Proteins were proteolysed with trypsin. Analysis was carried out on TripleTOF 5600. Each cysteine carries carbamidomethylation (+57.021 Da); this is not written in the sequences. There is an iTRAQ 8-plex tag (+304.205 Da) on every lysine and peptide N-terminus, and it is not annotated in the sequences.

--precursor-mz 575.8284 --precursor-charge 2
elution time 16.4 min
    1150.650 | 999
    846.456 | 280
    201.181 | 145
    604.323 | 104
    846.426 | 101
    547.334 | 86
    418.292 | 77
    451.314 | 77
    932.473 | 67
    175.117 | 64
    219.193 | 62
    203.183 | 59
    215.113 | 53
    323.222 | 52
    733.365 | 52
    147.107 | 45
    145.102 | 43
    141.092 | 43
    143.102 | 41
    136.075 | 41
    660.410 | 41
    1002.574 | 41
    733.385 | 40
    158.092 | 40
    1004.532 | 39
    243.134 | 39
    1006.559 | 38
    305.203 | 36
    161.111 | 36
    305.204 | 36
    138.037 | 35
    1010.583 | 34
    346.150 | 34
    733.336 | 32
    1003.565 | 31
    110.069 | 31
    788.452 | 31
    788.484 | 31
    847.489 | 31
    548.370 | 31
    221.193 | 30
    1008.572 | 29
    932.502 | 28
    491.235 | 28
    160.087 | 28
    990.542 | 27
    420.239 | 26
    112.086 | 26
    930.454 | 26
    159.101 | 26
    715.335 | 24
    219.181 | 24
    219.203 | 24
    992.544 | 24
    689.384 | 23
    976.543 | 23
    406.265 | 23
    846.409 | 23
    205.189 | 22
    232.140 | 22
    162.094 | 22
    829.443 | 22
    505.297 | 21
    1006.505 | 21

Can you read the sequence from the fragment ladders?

The precursor ion at m/z 575.8284 carries charge 2+, so its neutral mass is 1149.642 Da.

Stepping through the y ions from the C-terminus, beginning from water plus a proton (19.018):
y1 175.117: +156.099 = R
y2 232.140: +57.023 = G
y4 491.235: +259.095 = a gap (could be C(+57.02) + V, or M + Q, in either order)
y5 604.323: +113.088 = L/I
y6 733.365: +129.042 = E
What is left from the last y ion to MH+: 417.28 = L/I with the terminal +304.21

Starting from a proton (1.007), the b series reads from the N-terminus:
b1 418.292: +417.285 = L/I with the terminal +304.21
b2 547.334: +129.042 = E
b3 660.410: +113.076 = L/I
b4 788.484: +128.074 = Q
b6 976.543: +188.059 = a gap (could be G + M, in either order)
Whole peptide (MH+, less water) minus the last b ion: 156.10 = R

Joining the ladders at b 788.484 and y 232.140: 131.03 = M

Calculated mass 1149.648 Da; matched peptide LELQMGR. These steps cannot tell L from I.

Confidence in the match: confident
Matched peaks:
m/z 112.086: imm R-NH3
m/z 158.092: y(1)-NH3+
m/z 175.117: y(1)+
m/z 215.113: y(2)-NH3+
m/z 232.140: y(2)+
m/z 346.150: y(3)-NH3+
m/z 418.292: b(1)+
m/z 491.235: y(4)+
m/z 547.334: b(2)+
m/z 604.323: y(5)+
m/z 660.410: b(3)+
m/z 733.365: y(6)+
m/z 788.484: b(4)+
m/z 976.543: b(6)+
m/z 1150.650: p+